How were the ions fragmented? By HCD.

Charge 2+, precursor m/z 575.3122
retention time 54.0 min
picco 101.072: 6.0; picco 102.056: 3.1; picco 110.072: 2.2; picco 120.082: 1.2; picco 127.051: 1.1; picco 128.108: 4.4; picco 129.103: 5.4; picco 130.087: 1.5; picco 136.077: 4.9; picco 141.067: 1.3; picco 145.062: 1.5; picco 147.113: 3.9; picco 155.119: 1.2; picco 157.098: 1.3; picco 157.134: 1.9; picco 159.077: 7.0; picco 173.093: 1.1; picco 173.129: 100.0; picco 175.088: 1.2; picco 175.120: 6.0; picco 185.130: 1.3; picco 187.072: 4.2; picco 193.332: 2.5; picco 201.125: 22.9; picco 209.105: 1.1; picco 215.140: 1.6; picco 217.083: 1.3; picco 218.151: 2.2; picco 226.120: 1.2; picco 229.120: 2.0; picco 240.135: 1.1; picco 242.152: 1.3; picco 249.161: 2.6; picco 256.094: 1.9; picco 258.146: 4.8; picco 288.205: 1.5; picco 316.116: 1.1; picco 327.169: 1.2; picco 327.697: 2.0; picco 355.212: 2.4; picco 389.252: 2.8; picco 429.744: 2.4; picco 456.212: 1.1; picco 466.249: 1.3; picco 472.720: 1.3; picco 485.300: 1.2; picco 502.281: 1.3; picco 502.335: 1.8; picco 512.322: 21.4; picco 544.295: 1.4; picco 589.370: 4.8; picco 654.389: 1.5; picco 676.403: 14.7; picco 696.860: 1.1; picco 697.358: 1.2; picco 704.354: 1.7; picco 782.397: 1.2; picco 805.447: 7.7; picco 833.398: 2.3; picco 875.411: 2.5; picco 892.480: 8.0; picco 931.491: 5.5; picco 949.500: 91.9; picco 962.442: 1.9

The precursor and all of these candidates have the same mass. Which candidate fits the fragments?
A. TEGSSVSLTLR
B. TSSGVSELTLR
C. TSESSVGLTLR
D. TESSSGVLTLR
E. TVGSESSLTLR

E. The b and y ions that match come to 5 for A, 4 for B, 4 for C, 4 for D and 11 for E.

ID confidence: confident, 99%
Identified fragments:
| m/z | ion |
|---|---|
| 102.056 | E immonium |
| 127.051 | internal-GS-H2O |
| 129.103 | internal-VG-CO |
| 145.062 | internal-GS |
| 157.098 | internal-VG |
| 173.129 | a2 |
| 175.120 | y1 |
| 201.125 | b2 |
| 215.140 | internal-LT |
| 217.083 | internal-SE |
| 240.135 | b3-H2O |
| 258.146 | b3 |
| 288.205 | y2 |
| 327.169 | b4-H2O |
| 389.252 | y3 |
| 456.212 | b5-H2O |
| 466.249 | y9-H2O²⁺ |
| 502.335 | y4 |
| 589.370 | y5 |
| 676.403 | y6 |
| 805.447 | y7 |
| 892.480 | y8 |
| 931.491 | y9-H2O |
| 949.500 | y9 |